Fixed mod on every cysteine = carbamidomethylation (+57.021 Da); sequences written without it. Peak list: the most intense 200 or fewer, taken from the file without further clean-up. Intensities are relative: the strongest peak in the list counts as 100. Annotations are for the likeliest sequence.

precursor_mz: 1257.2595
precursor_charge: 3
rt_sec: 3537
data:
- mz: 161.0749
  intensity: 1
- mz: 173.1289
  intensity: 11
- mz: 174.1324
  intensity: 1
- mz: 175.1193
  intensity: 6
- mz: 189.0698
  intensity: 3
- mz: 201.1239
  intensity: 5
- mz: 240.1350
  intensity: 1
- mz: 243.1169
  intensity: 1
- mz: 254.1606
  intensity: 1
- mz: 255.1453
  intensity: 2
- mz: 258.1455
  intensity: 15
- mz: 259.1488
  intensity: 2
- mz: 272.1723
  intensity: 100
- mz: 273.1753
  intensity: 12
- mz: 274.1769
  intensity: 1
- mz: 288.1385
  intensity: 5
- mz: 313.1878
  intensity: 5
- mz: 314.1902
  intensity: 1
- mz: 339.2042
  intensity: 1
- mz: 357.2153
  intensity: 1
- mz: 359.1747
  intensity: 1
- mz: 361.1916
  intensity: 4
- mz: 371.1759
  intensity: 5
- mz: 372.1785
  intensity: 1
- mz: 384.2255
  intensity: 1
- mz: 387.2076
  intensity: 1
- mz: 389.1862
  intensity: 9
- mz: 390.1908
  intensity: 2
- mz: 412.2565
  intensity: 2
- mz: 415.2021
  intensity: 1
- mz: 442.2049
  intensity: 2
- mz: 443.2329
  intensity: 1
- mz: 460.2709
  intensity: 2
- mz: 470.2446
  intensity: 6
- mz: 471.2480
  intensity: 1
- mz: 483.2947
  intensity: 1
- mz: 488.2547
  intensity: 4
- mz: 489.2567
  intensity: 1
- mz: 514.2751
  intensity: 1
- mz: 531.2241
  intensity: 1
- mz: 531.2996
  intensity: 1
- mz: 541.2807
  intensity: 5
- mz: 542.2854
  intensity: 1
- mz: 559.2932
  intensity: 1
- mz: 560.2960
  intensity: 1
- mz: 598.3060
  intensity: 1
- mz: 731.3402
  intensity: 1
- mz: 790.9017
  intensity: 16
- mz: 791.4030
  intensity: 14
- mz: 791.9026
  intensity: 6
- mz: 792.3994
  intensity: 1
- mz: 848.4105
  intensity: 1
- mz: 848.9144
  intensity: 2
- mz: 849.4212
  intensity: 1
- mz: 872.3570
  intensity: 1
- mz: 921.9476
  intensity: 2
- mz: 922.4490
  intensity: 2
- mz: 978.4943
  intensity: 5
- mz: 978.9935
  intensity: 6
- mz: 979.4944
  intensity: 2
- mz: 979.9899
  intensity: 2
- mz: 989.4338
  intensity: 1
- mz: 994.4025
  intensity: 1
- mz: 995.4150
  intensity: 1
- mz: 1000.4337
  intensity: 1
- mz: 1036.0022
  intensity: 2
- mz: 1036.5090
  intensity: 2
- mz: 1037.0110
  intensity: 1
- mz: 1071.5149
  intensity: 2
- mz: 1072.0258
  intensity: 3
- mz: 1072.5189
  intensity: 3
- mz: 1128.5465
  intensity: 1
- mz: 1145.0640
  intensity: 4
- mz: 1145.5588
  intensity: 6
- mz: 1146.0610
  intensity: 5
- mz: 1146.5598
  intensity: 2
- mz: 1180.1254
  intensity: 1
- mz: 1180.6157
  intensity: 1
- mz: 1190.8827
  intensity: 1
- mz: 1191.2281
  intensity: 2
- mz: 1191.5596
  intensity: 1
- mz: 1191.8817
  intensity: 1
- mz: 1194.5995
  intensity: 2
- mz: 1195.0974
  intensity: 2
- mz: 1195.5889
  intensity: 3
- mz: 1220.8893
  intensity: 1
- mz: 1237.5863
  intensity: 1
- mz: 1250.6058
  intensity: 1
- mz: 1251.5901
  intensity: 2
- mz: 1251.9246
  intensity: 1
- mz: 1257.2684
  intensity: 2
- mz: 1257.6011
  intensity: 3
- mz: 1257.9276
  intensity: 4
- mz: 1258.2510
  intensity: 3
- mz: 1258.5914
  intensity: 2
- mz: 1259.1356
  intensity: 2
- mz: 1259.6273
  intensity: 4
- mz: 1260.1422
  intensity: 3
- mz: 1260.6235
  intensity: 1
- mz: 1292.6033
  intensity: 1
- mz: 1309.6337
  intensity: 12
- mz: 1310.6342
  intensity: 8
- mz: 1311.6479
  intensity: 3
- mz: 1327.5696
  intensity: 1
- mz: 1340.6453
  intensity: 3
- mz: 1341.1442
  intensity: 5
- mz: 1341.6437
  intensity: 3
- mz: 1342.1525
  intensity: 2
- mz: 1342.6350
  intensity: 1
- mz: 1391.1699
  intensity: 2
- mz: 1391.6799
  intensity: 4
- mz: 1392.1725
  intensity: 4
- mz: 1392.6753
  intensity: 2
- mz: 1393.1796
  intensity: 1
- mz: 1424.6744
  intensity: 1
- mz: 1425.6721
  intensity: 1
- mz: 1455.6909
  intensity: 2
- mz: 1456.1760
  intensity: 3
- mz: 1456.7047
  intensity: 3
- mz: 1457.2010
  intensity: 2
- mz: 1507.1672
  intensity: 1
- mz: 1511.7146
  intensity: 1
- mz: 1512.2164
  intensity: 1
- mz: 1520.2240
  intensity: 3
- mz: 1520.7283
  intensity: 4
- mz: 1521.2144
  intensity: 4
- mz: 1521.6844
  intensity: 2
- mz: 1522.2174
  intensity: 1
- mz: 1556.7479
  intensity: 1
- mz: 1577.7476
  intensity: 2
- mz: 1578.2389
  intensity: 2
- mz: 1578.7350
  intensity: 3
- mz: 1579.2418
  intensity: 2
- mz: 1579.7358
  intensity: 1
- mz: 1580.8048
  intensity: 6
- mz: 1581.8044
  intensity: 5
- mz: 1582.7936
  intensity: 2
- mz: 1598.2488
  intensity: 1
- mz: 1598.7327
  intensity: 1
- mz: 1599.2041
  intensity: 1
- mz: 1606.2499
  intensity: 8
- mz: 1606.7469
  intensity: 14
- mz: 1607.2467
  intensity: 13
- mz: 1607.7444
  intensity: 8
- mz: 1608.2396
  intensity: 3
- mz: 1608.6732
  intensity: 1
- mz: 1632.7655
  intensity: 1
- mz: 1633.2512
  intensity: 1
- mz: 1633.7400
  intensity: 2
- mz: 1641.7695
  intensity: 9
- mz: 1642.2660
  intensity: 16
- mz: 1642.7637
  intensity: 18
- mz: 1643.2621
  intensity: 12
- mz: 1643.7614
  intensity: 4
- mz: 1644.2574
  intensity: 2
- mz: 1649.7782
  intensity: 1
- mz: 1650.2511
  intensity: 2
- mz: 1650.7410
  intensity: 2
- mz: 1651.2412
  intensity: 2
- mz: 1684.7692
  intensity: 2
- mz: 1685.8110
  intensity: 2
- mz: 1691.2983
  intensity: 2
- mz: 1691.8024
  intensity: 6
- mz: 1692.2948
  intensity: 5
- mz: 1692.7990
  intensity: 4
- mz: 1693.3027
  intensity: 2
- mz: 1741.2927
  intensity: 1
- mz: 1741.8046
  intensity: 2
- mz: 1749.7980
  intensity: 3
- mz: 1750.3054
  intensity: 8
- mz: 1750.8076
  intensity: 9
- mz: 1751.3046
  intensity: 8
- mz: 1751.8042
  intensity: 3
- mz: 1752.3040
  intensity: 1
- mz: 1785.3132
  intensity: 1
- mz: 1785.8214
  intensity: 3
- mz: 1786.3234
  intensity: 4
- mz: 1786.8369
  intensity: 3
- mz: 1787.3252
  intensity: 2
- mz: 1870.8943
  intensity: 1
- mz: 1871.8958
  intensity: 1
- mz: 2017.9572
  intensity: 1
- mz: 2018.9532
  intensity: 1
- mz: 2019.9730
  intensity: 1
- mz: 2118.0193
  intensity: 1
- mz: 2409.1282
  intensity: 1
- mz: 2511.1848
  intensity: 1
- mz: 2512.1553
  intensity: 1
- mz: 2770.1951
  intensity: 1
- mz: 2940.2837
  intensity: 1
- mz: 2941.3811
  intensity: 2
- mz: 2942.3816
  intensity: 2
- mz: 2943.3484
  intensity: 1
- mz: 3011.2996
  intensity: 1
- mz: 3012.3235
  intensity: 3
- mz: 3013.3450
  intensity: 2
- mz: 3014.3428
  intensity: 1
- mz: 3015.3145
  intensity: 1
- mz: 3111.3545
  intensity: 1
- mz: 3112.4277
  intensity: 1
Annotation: 161.0749 is internal GM-CO | 173.1289 is a2 | 174.1324 is a2 M+1 | 175.1193 is y1 | 189.0698 is internal GM | 201.1239 is b2 | 240.1350 is b3-H2O | 254.1606 is y2-H2O | 255.1453 is y2-NH3 | 258.1455 is b3 | 259.1488 is b3 M+1 | 272.1723 is y2 | 273.1753 is y2 M+1 | 274.1769 is y2 M+2 | 288.1385 is internal VGM | 359.1747 is internal GMVA | 361.1916 is a4 | 371.1759 is b4-H2O | 372.1785 is b4-H2O M+1 | 387.2076 is internal VGMV | 389.1862 is b4 | 390.1908 is b4 M+1 | 470.2446 is b5-H2O | 471.2480 is b5-H2O M+1 | 488.2547 is b5 | 489.2567 is b5 M+1 | 531.2996 is a6 | 541.2807 is b6-H2O | 542.2854 is b6-H2O M+1 | 559.2932 is b6 | 560.2960 is b6 M+1 | 598.3060 is b7-H2O | 731.3402 is b8 | 790.9017 is y13^2+ | 791.4030 is y13^2+ M+1 | 791.9026 is y13^2+ M+2 | 792.3994 is y13^2+ M+3 | 848.4105 is y14^2+ | 848.9144 is y14^2+ M+1 | 849.4212 is y14^2+ M+2 | 921.9476 is y15^2+ | 922.4490 is y15^2+ M+1 | 978.4943 is y16^2+ | 978.9935 is y16^2+ M+1 | 979.4944 is y16^2+ M+2 | 979.9899 is y16^2+ M+3 | 989.4338 is b10 | 1036.0022 is y17^2+ | 1036.5090 is y17^2+ M+1 | 1037.0110 is y17^2+ M+2 | 1071.5149 is y18^2+ | 1072.0258 is y18^2+ M+1 | 1072.5189 is y18^2+ M+2 | 1145.0640 is y19^2+ | 1145.5588 is y19^2+ M+1 | 1146.0610 is y19^2+ M+2 | 1146.5598 is y19^2+ M+3 | 1194.5995 is y20^2+ | 1195.0974 is y20^2+ M+1 | 1195.5889 is y20^2+ M+2 | 1250.6058 is y21-NH3^2+ | 1251.5901 is precursor-NH3^3+ | 1251.9246 is precursor-NH3^3+ M+1 | 1259.1356 is y21^2+ | 1259.6273 is y21^2+ M+1 | 1340.6453 is y22^2+ | 1341.1442 is y22^2+ M+1 | 1341.6437 is y22^2+ M+2 | 1342.1525 is y22^2+ M+3 | 1391.1699 is y23^2+ | 1391.6799 is y23^2+ M+1 | 1392.1725 is y23^2+ M+2 | 1392.6753 is y23^2+ M+3 | 1455.6909 is y24^2+ | 1456.7047 is b26^2+ | 1457.2010 is b26^2+ M+1 | 1511.7146 is y25-NH3^2+ | 1512.2164 is y25-NH3^2+ M+1 | 1520.2240 is y25^2+ | 1520.7283 is y25^2+ M+1 | 1577.7476 is y26^2+ | 1578.2389 is y26^2+ M+1 | 1578.7350 is y26^2+ M+2 | 1579.2418 is y26^2+ M+3 | 1580.8048 is y13 | 1581.8044 is y13 M+1 | 1606.2499 is y27^2+ | 1606.7469 is y27^2+ M+1 | 1607.2467 is y27^2+ M+2 | 1607.7444 is y27^2+ M+3 | 1632.7655 is y28-H2O^2+ | 1641.7695 is y28^2+ | 1642.2660 is y28^2+ M+1 | 1642.7637 is y28^2+ M+2 | 1643.2621 is y28^2+ M+3 | 1691.2983 is y29^2+ | 1691.8024 is y29^2+ M+1 | 1692.2948 is y29^2+ M+2 | 1692.7990 is y29^2+ M+3 | 1741.2927 is b31-NH3^2+ | 1741.8046 is b31-NH3^2+ M+1 | 1749.7980 is b31^2+ | 1750.3054 is b31^2+ M+1 | 1750.8076 is b31^2+ M+2 | 1751.3046 is b31^2+ M+3 | 1785.3132 is y31^2+ | 1785.8214 is y31^2+ M+1 | 1786.3234 is y31^2+ M+2 | 1786.8369 is y31^2+ M+3
Putative peptide: TVGMVAGDEETYEVFADLFDPVIQERHNGYDPR (very high)
Chemical formula: C166H245N43O56S
Mass error: +5.3 ppm
Share of listed intensity explained: 78%
Backbone bonds with an ion: 22 of 32
Protein: Creatine kinase U-type, mitochondrial (CKMT1A, P12532)
Protein positions: 104-136
Protein's organism: Homo sapiens
Measured neutral mass: 3768.757 Da
Order not shown by the fragments: T1-V2, P21-R26, H27-D31

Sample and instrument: The analysed material came from Homo sapiens. Digestion of the proteins employed trypsin. Frag. method: HCD.